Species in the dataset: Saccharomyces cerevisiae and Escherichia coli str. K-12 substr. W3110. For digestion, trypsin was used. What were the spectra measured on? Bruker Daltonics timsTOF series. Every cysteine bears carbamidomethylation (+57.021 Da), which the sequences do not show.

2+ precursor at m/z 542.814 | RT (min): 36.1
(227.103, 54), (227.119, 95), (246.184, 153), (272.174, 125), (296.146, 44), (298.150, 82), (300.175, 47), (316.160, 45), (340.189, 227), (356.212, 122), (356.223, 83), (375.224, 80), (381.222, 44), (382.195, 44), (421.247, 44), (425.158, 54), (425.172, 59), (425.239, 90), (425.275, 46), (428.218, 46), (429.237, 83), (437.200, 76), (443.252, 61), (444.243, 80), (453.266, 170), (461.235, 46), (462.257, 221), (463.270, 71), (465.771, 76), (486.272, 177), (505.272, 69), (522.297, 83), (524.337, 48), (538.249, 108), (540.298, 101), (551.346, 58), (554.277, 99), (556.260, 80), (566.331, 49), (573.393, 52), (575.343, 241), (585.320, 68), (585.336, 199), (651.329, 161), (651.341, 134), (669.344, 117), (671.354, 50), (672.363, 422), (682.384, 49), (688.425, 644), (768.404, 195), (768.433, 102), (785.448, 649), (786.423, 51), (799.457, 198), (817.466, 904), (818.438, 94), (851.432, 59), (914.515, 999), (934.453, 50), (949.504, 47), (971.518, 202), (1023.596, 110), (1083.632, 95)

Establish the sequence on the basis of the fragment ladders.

The neutral mass calculated from the precursor m/z 542.814 and charge 2+ is 1083.613 Da.

Series: y; read from: C-terminus; start: water plus a proton (19.018):
y2 246.184: +227.166 = a gap that fits K + V (order open)
y3 375.224: +129.040 = E
y4 462.257: +87.033 = S
y5 575.343: +113.086 = L/I
y6 688.425: +113.082 = L/I
y7 817.466: +129.041 = E
y8 914.515: +97.049 = P
Delta mass, final y ion to intact peptide (MH+): 170.11 = a gap that fits A + V, or G + L/I (order open)

Combined: <170.11>PELLSE<227.166>. These steps give only the mass of each gap. I and L are not distinguished.

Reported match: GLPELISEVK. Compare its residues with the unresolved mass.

The gap of 170.11 is GL, calculated 170.106.
The gap of 227.166 is VK, calculated 227.163.
Its calculated mass is 1083.618 Da, and the precursor gives 1083.613.

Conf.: 99%
Fragment matches:
| m/z | ion |
|---|---|
| 246.184 | y2 |
| 340.189 | int LPE |
| 375.224 | y3 |
| 429.237 | int ISEV |
| 443.252 | int ELIS |
| 444.243 | y4-H2O |
| 462.257 | y4 |
| 575.343 | y5 |
| 669.344 | int PELISE |
| 688.425 | y6 |
| 799.457 | y7-H2O |
| 817.466 | y7 |
| 914.515 | y8 |